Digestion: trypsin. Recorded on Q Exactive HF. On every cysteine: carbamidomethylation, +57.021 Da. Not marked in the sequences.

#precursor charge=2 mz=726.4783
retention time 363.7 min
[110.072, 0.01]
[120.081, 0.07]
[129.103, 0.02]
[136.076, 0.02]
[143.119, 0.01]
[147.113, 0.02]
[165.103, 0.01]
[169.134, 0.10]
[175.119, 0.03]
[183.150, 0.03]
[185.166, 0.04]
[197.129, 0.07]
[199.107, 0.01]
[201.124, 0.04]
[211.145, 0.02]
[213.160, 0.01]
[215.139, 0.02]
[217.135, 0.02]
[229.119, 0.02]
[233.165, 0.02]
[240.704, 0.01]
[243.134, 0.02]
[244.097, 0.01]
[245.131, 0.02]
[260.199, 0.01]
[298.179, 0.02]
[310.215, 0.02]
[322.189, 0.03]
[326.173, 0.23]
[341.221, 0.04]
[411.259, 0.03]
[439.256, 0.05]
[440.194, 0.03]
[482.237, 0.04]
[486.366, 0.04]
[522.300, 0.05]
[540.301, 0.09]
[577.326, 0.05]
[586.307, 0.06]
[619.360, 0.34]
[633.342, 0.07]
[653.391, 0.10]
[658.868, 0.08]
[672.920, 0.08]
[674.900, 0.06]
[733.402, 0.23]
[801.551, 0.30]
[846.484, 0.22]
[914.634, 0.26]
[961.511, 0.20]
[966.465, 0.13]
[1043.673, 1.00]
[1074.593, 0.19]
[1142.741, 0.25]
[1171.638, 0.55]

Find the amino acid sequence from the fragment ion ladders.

Precursor at m/z 726.4783 and 2+, hence neutral mass 1450.942 Da.

y ions, from the C-terminus, starting at water plus a proton (19.018):
y1 147.113: +128.095 = K
y2 260.199: +113.086 = L/I
y4 486.366: +226.167 = a mass that would fit L/I + L/I
y? 801.551: +315.185 = an unresolved gap
y? 914.634: +113.083 = L/I
y? 1043.673: +129.039 = E
y? 1142.741: +99.068 = V
Gap between the last y ion and the whole peptide (MH+): 309.21 = an unresolved gap

Reading from the N-terminal end, the b series starts at a proton (1.007):
b2 213.160: +212.153 = a gap that fits L/I + V (order open)
b3 310.215: +97.055 = P

So far the sequence reads [212.153 Da]PVEL[315.185 Da][226.167 Da]LK, with masses in place of the unread parts. Mass does not tell L from I, so L stands for either.

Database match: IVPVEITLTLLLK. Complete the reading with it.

Gap 212.153 -> IV (212.152)
Gap 315.185 -> TLT (315.179)
Gap 226.167 -> LL (226.168)
Whole peptide: calculated 1450.937 Da, measured 1450.942.

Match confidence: 99%
Explained peaks: 129.103 y1-H2O, 147.113 y1, 185.166 a2, 213.160 b2, 260.199 y2, 310.215 b3, 326.173 PVE internal, 439.256 PVEI internal, 486.366 y4, 540.301 PVEIT internal, 653.391 PVEITL internal, 801.551 y7, 914.634 y8, 1043.673 y9, 1142.741 y10